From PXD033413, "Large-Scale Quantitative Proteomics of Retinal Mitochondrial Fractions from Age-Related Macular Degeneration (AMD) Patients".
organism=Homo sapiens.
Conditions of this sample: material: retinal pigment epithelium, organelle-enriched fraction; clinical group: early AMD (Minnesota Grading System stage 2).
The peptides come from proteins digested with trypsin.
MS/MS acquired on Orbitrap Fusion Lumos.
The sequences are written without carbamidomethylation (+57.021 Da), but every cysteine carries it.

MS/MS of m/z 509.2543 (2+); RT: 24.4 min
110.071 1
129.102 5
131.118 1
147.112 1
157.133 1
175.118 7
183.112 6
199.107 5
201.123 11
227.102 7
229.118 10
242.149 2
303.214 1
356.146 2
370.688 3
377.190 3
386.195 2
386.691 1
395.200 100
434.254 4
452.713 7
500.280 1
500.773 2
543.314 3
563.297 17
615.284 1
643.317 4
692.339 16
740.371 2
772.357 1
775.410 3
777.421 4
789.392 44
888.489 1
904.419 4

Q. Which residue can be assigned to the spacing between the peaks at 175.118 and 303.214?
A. It works out to 128.096, which fits lysine (K) (residue mass 128.095).

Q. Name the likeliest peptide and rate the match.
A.
- LDPEEMKR, near certain, 99%

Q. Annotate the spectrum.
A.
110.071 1 none
129.102 5 none
131.118 1 none
147.112 1 none
157.133 1 none
175.118 7 y(1)
183.112 6 none
199.107 5 int. PE-CO
201.123 11 a(2)
227.102 7 int. PE
229.118 10 b(2)
242.149 2 none
303.214 1 y(2)
356.146 2 int. PEE
370.688 3 none
377.190 3 none
386.195 2 y(6)-H2O++
386.691 1 y(6)-NH3++
395.200 100 y(6)++
434.254 4 y(3)
452.713 7 y(7)++
500.280 1 none
500.773 2 none
543.314 3 none
563.297 17 y(4)
615.284 1 int. PEEMK
643.317 4 none
692.339 16 y(5)
740.371 2 none
772.357 1 none
775.410 3 none
777.421 4 none
789.392 44 y(6)
888.489 1 none
904.419 4 y(7)

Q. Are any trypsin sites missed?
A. n = 1; after K7.